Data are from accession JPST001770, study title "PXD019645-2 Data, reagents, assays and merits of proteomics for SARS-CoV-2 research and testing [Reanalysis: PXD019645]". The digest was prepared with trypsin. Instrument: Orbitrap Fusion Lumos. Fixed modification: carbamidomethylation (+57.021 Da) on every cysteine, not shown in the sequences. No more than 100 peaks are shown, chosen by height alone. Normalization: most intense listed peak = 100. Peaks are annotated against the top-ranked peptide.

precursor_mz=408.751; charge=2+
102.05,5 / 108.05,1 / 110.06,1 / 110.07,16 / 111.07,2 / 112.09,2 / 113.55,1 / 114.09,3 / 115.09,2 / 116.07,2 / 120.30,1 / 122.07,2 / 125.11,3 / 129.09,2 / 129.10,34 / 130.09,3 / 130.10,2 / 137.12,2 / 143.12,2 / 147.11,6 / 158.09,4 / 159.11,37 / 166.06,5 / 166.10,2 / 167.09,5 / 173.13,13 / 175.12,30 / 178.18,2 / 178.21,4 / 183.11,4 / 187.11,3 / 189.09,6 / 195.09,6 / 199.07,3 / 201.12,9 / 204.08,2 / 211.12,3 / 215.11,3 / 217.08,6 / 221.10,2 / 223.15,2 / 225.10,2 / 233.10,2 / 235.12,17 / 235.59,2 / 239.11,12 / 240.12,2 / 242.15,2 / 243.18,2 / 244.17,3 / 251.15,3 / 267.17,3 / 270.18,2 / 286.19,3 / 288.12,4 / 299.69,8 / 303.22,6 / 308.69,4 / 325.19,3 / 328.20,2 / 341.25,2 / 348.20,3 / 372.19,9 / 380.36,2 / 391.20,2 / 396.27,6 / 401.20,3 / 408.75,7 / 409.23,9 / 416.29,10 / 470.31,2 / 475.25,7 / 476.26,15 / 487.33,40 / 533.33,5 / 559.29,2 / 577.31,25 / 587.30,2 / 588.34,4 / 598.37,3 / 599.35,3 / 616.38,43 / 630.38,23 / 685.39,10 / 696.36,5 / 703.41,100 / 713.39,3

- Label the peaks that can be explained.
  immonium E 102.05, immonium R-NH3 112.09, y1-NH3 158.09, a2 173.13, y1 175.12, b2-H2O 183.11, SE-CO internal 189.09, SE-H2O internal 199.07, b2 201.12, SE internal 217.08, y4^2+ 244.17, y2-NH3 286.19, SEA internal 288.12, y5-H2O^2+ 299.69, y2 303.22, y5^2+ 308.69, b4 401.20, precursor^2+ 408.75, y3 416.29, y4-NH3 470.31, y4 487.33, y5-H2O 598.37, y5-NH3 599.35, y5 616.38, y6-H2O 685.39, y6 703.41

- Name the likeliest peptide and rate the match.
  1) LSEALKR (0.99)

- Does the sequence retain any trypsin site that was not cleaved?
  1 skipped, after K6.